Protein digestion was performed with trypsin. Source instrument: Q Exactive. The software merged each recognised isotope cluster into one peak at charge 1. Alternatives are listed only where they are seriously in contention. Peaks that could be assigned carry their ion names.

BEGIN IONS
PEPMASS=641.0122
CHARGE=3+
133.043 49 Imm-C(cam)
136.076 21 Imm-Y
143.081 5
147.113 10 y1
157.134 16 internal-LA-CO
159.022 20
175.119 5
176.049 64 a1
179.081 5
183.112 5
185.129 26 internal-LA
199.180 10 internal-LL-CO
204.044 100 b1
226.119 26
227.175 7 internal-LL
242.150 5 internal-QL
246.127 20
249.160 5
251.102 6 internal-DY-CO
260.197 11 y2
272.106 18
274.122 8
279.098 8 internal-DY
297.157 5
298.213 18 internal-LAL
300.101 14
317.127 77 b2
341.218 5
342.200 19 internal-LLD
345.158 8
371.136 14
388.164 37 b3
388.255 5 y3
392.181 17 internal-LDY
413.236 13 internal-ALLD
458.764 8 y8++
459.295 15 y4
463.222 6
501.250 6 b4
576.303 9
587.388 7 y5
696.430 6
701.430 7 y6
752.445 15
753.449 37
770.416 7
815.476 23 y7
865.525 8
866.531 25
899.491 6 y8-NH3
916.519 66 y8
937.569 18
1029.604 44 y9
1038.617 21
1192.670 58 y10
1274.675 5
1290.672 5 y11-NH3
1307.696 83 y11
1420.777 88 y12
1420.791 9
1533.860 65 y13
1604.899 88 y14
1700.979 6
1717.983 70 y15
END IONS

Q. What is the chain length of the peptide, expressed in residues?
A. 16 residues long.

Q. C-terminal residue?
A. Lysine, written K.

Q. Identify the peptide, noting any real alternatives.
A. [+43.0058]-C[+57.0215]LALLDYLTNNKAQLK (high)

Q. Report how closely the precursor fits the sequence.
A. Referenced to the computed m/z of 641.0119, the error is +0.5 ppm.